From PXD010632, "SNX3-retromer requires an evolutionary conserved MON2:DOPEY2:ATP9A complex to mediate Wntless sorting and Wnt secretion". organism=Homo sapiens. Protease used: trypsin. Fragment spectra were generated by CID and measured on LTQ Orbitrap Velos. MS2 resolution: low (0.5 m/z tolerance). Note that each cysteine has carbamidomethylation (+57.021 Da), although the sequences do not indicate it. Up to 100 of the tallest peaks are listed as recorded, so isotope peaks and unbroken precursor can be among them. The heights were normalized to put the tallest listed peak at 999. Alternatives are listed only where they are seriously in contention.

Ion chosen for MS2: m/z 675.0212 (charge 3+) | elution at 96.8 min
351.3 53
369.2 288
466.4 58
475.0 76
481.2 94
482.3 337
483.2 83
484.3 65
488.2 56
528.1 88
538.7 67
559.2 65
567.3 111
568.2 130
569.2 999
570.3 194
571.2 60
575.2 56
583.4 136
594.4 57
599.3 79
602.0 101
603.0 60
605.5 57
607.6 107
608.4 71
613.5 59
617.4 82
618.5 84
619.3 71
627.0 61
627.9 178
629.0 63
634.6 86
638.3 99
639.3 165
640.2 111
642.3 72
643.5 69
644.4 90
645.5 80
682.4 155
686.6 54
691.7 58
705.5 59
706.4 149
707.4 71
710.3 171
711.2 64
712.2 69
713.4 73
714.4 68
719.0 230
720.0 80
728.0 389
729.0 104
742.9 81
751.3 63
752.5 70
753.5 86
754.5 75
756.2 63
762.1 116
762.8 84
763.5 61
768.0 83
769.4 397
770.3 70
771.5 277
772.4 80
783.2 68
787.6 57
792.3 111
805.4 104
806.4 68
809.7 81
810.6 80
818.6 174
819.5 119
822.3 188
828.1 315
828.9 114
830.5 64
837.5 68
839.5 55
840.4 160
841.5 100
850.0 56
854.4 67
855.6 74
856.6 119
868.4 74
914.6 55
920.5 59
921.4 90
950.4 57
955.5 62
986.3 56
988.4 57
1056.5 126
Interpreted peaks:
y3 +PSR[Label:13C(6)15N(4)]	369.2
y4 +L	482.3
y5 +S	569.2
y6 +L	682.4
y7 +S	769.4
y8 +A	840.4
y9 +D	955.5
y10 +T	1056.5
b7	854.4
b11²⁺	627.9
b13²⁺ +SL	728.0
b14²⁺ +S	771.5
b15²⁺ +L	828.1
y7-H2O	751.3
b5-H2O	638.3
b5-NH3	639.3
b8-NH3	950.4
b10-H2O²⁺	583.4
b13-H2O²⁺	719.0
y4 isotope	483.2
y5 isotope	570.3
y7 isotope	770.3
y8 isotope	841.5
Leading candidate: QK[Label:13C(6)15N(2)]EFDPTITDASLSLPSR[Label:13C(6)15N(4)]
How sure: very strong, 99%
Calculated monoisotopic mass: 2022.0389 Da | Error: +1.4 ppm | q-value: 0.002 | Taxon: Homo sapiens | Residues whose order the peaks leave open: Q1-T7, P16-R18